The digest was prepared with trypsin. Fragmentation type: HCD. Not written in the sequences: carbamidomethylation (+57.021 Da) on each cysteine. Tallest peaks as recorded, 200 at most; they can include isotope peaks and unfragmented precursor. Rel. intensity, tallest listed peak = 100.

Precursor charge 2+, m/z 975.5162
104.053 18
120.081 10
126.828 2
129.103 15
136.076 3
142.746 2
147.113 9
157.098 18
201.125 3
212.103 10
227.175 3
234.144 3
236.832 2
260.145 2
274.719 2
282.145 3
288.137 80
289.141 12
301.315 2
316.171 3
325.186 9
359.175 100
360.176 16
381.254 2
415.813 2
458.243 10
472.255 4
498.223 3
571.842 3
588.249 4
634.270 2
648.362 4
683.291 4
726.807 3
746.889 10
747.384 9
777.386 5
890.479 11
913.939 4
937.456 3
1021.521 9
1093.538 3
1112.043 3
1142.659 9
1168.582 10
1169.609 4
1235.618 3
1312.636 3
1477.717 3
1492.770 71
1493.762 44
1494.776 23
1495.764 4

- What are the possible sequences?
  [Carbamyl]-LMAVPNLFMLETVDSVK (strong)

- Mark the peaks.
  y_1 147.11, y_6 648.36, y_8 890.48, y_9 1021.52, y_10 1168.58, y_13 1492.77, y_13²⁺ 746.89, b_1 157.10, b_2 288.14, b_3 359.18, b_4 458.24, a_1 129.10, a_2 260.15, internal TV 201.13, internal PN 212.10, internal PNL 325.19, internal PNLF 472.26, imm. M 104.05, imm. F 120.08, b_2+i 289.14, b_3+i 360.18, y_13²⁺+i 747.38, y_13+i 1493.76, y_13+2i 1494.78

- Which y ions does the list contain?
  y1, y6, y8, y9, y10 and y13.